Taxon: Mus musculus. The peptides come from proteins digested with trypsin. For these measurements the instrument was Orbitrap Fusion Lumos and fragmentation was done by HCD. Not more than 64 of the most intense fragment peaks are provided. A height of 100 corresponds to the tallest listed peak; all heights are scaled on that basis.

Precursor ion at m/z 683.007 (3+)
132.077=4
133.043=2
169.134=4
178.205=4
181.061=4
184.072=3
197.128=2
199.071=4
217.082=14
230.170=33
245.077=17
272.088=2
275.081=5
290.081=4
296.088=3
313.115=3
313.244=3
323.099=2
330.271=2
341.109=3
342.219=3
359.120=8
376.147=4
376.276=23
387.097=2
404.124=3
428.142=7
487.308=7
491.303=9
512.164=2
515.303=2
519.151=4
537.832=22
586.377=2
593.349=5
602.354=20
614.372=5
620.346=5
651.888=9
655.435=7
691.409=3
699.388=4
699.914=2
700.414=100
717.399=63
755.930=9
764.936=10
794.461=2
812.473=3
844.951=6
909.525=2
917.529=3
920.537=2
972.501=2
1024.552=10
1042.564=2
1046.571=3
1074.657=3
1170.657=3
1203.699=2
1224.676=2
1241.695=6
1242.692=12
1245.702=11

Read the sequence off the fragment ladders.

For the precursor at m/z 683.007 in charge state 3+, the neutral mass is 2045.999 Da.

y ladder from the C-terminus, baseline water + proton = 19.018:
y1 376.276: +357.258 = K(+229.16)
y2 491.303: +115.027 = D
y3 620.346: +129.043 = E
y4 717.399: +97.053 = P
y5 1074.657: +357.258 = K(+229.16)
y6 1203.699: +129.042 = E
The last y ion falls 843.31 short of MH+, which corresponds to unidentified residues

Reading the b ions from the N-terminus, with a proton (1.007) as the start:
b2 245.077: +244.070 = a mass that would fit D + E, or M(+15.99) + P
b3 359.120: +114.043 = N
b4 519.151: +160.031 = C(+57.02)

From b 519.151, y 1203.699 and the neutral mass: 325.16 = unidentified residues

Putting the steps together: {244.070}NC[+57.0215]{325.16}EK[+229.1629]PEDK[+229.1629]. This is not a full sequence.

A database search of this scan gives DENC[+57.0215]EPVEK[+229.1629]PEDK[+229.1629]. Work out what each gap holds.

Gap 244.070 -> DE (244.070)
Gap 325.16 -> EPV (325.164)
The whole peptide comes to 2045.998 Da, against 2045.999 measured.

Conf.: very strong, 99%
Matched peaks: 133.043 immonium C(cam), 169.134 int. PV-CO, 197.128 int. PV, 217.082 a2, 230.170 intact tag, 245.077 b2, 275.081 int. NC[+57.0215], 290.081 int. C[+57.0215]E, 341.109 b3-H2O, 359.120 b3, 376.276 y1, 404.124 int. ENC[+57.0215], 487.308 int. EK[+229.1629], 491.303 y2, 519.151 b4, 537.832 y5(2+), 586.377 int. VEK[+229.1629], 593.349 y6-H2O(2+), 602.354 y6(2+), 620.346 y3, 651.888 y7(2+), 691.409 y8-H2O(2+), 699.388 y4-H2O, 700.414 y8(2+), 717.399 y4, 755.930 y9-H2O(2+), 764.936 y9(2+), 844.951 y10(2+), 909.525 int. PVEK[+229.1629]PE, 1074.657 y5, 1203.699 y6